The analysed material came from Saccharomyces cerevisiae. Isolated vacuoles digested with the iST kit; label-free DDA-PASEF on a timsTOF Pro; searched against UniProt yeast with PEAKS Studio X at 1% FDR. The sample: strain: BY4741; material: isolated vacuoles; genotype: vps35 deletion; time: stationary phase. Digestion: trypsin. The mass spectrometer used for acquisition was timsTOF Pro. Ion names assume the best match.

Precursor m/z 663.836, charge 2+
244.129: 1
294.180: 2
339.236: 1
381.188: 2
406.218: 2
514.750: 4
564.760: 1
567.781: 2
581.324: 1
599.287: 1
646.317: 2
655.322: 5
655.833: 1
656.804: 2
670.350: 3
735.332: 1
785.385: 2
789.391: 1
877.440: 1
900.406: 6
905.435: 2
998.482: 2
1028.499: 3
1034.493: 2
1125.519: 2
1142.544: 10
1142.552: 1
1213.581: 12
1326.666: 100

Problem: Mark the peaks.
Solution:
* 294.180 = y2
* 514.750 = y8^2
* 655.322 = precursor-17^2
* 670.350 = y5
* 785.385 = y6
* 877.440 = a8
* 900.406 = y7
* 905.435 = b8
* 1028.499 = y8
* 1125.519 = y9-17
* 1142.544 = y9
* 1213.581 = y10
* 1326.666 = precursor

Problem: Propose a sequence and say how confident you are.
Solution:
1. LANKDDTFQFK, probability 0.99

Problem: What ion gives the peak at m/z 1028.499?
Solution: The ion observed at m/z 1028.499 is y8. It represents the last 8 residues (KDDTFQFK), charge 1+.

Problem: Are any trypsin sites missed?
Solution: Count: 1. Location: after K4.

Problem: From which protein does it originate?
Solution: Cruciform DNA-recognizing protein 1 (CRP1, P38845), residues 51 to 61.